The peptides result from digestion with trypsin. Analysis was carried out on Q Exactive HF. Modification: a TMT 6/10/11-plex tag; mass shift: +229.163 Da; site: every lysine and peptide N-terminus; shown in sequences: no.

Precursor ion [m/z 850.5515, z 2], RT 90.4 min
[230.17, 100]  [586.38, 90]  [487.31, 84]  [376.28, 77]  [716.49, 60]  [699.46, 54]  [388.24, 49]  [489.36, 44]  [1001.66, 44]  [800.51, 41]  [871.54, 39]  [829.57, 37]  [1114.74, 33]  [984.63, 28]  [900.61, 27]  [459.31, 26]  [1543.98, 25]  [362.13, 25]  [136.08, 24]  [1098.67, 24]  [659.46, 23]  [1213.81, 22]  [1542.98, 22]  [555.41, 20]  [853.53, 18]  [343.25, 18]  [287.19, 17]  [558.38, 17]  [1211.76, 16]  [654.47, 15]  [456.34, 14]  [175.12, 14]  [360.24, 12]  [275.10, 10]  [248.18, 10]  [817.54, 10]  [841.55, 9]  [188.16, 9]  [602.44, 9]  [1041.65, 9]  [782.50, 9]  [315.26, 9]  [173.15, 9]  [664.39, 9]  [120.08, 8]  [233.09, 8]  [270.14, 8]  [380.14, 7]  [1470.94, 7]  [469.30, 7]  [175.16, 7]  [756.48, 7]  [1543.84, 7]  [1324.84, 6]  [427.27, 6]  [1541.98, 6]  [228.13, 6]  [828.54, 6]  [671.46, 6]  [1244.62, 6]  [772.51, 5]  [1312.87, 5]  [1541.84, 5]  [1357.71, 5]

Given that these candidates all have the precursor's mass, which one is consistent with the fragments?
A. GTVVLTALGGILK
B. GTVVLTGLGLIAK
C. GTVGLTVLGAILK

It's A: GTVVLTALGGILK. Counting the matched b and y ions gives 23 for A, 13 for B and 11 for C.

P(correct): 99%
Identified fragments:
LGG internal	228.13
whole tag	230.17
b1	287.19
a2	360.24
y1	376.28
b2	388.24
a3	459.31
b3-H2O	469.30
b3	487.31
y2	489.36
a4	558.38
b4	586.38
y3	602.44
y4	659.46
a5	671.46
b5	699.46
y5	716.49
a6	772.51
b6-H2O	782.50
b6	800.51
y6	829.57
precursor-H2O(2+)	841.55
b7-H2O	853.53
b7	871.54
y7	900.61
b8	984.63
y8	1001.66
b9	1041.65
b10	1098.67
y9	1114.74
b11	1211.76
y10	1213.81
y11	1312.87
b12	1324.84